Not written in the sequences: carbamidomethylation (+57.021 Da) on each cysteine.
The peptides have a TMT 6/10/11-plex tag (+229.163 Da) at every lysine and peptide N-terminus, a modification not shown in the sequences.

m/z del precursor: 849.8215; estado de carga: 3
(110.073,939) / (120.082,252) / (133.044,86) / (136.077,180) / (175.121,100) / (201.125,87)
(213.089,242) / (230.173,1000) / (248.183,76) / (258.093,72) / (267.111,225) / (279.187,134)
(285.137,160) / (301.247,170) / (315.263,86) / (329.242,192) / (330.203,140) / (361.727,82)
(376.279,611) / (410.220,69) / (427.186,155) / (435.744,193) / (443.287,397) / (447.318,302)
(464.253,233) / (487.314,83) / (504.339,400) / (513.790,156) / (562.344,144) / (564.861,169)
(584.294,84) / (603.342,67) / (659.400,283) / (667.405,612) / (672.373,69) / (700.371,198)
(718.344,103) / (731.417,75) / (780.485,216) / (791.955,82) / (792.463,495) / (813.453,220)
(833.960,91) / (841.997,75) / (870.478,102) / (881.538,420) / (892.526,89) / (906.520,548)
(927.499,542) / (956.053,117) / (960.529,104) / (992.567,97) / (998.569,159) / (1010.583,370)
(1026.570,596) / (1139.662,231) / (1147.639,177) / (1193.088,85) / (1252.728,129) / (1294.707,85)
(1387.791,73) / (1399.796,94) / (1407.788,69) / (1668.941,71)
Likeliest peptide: VNPCIGGVILFHETLYQK with an M+1 precursor
Chance of being right: 90%
Mods: only the fixed ones | Elemental formula: C112[13C]8H190N26[15N]2O30S | Theoretical neutral mass: 2545.4132 Da | Explained intensity: 66% | Bonds covered: 16 of 17 | Precursor neutral mass: 2546.443 Da (M+1 peak)
Annotation: 110.073 = imm H, 120.082 = imm F, 133.044 = imm C(cam), 136.077 = imm Y, 230.173 = cleaved tag, 258.093 = int PC, 267.111 = int HE, 285.137 = int FH, 301.247 = a1+, 329.242 = b1+, 376.279 = y1+, 443.287 = b2+, 487.314 = y2-NH3+, 504.339 = y2+, 584.294 = int PCIGGV, 667.405 = y3+, 672.373 = a4+, 700.371 = b4+, 780.485 = y4+, 813.453 = b5+, 870.478 = b6+, 881.538 = y5+, 927.499 = b7+, 992.567 = y6-H2O+, 998.569 = a8+, 1010.583 = y6+, 1026.570 = b8+, 1139.662 = b9+, 1147.639 = y7+, 1252.728 = b10+, 1294.707 = y8+, 1399.796 = b11+, 1407.788 = y9+

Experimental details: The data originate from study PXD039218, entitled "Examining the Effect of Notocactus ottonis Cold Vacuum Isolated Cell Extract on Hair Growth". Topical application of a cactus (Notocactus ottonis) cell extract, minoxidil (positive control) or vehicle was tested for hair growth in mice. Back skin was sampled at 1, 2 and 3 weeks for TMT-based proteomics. Sample conditions: organism: Mus musculus; material: skin; treatment: vehicle (propylene glycol, ethanol, water); time: 1 week; fraction: 4. The peptides come from proteins digested with trypsin. Instrument and fragmentation method: Q Exactive, HCD.